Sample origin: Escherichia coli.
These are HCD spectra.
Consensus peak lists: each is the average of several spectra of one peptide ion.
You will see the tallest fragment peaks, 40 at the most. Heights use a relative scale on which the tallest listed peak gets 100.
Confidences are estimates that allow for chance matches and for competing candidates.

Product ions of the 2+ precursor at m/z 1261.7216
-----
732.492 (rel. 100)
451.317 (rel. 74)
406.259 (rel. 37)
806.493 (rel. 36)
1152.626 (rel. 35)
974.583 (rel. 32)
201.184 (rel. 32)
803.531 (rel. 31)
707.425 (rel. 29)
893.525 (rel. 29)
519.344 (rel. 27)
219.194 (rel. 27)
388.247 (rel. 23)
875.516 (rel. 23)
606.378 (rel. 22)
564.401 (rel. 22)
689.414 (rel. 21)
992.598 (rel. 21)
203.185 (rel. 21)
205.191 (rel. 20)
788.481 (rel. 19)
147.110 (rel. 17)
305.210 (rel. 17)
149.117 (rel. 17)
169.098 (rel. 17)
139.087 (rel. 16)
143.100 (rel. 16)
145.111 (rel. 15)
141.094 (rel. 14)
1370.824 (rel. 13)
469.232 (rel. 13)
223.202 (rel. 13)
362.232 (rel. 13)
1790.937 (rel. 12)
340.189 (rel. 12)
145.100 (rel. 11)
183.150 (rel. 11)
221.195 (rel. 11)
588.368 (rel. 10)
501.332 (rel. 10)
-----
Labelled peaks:
m/z 451.317: y(1) +K[+304.2054]
m/z 564.401: y(2) +I
m/z 732.492: y(4) +PA
m/z 803.531: y(5) +A
m/z 1370.824: y(10)
m/z 406.259: b(1) +[+304.2054]-T
m/z 519.344: b(2) +L
m/z 606.378: b(3) +S
m/z 707.425: b(4) +T
m/z 806.493: b(5) +V
m/z 893.525: b(6) +S
m/z 992.598: b(7) +V
m/z 1152.626: b(8) +C[+57.0215]
m/z 1790.937: b(14)
m/z 501.332: b(2)-H2O
m/z 588.368: b(3)-H2O
m/z 689.414: b(4)-H2O
m/z 788.481: b(5)-H2O
m/z 875.516: b(6)-H2O
m/z 974.583: b(7)-H2O
m/z 169.098: int AP
m/z 340.189: int PIE
m/z 469.232: int PIEE
m/z 305.210: cleaved tag
Interpretation: [+304.2054]-TLSTVSVC[+57.0215]PIEEVAPAIK[+304.2054] (prob. 99%)
Elemental formula: C98[13C]14H192N26[15N]2O34S; Calculated mass: 2521.4287 Da; Explained intensity: 70%; Protein's organism: Escherichia coli; Residues whose order the peaks leave open: P9-V13, P15-A16